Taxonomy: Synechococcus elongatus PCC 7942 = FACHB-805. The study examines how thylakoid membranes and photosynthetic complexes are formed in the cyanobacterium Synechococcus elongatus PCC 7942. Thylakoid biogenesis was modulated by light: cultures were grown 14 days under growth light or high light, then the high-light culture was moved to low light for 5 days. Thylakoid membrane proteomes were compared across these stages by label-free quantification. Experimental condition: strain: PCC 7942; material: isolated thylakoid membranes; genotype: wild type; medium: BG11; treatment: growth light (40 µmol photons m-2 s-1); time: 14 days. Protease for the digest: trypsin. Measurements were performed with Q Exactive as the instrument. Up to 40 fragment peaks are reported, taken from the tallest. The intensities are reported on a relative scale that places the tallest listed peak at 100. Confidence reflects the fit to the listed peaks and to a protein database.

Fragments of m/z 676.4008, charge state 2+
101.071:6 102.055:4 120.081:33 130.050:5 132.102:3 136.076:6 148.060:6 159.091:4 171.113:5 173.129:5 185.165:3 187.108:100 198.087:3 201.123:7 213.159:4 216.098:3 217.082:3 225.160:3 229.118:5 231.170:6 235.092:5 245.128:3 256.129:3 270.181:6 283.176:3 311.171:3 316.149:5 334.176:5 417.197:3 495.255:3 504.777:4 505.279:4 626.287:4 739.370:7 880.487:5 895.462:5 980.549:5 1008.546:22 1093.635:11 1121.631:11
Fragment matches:
132.102: y(1)
231.170: y(2)
171.113: b(2)
270.181: b(3)
880.487: b(8)
1008.546: b(9)
504.777: b(9)(2+)
1121.631: b(10)
213.159: y(2)-H2O
980.549: a(9)
1093.635: a(10)
101.071: immonium Q
102.055: immonium E
505.279: b(9)(2+)+i
Suggested sequence: LGVLDRPEQIVL
Posterior probability: 99%
Mods: none
Precursor mass error: -0.0 ppm
Cleavages seen: 6 of 11
From protein: Na+/H+ antiporter (nha, Q8L1E4)
Neutral mass: 1350.787 Da
Specificity: one end was not made by the enzyme
Order not shown by the fragments: L1-G2, L4-E8